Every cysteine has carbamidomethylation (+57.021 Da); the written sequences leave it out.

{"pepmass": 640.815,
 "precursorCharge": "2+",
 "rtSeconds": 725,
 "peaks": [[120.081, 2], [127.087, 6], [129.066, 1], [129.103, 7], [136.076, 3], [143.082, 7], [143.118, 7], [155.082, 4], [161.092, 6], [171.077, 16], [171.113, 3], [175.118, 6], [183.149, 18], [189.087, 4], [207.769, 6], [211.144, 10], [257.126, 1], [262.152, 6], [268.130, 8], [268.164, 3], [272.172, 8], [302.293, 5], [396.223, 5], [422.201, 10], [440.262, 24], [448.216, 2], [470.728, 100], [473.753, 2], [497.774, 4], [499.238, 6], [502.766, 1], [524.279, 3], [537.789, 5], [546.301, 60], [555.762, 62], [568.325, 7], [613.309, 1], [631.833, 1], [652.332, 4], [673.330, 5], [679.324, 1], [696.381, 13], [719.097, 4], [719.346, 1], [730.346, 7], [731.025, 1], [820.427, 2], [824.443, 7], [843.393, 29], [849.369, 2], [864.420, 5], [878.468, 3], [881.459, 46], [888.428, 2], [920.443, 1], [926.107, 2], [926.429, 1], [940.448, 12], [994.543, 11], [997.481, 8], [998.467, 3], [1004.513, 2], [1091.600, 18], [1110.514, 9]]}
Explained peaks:
127.087 → internal GP-28
143.082 → internal P(ox)G-28
143.118 → a2
155.082 → internal GP
171.077 → internal P(ox)G
171.113 → b2
175.118 → y1
262.152 → y2
268.130 → internal P(ox)GP
422.201 → y8^2
448.216 → y4
470.728 → y9^2
499.238 → y10^2
555.762 → y11^2
673.330 → y6
730.346 → y7
843.393 → y8
940.448 → y9
997.481 → y10
1110.514 → y11
Proposed peptide: GLP(ox)GPP(ox)GPQGESR (prob. 90%)
Mods: oxidation on P3 and oxidation on P6
Monoisotopic mass: 1279.6157 Da
Source protein: Collagen alpha-1(XII) chain (COL12A1, Q99715)
Residues: 2998-3010
Species: Homo sapiens
Precursor neutral mass: 1279.615 Da

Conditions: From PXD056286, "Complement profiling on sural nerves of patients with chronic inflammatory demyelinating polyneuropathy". The biological material was derived from Homo sapiens. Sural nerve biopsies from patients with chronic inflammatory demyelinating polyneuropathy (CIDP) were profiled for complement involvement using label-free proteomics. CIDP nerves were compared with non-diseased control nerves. Sample conditions: material: sural nerve. Proteolysis: trypsin. Fragmentation: HCD; instrument: Q Exactive HF.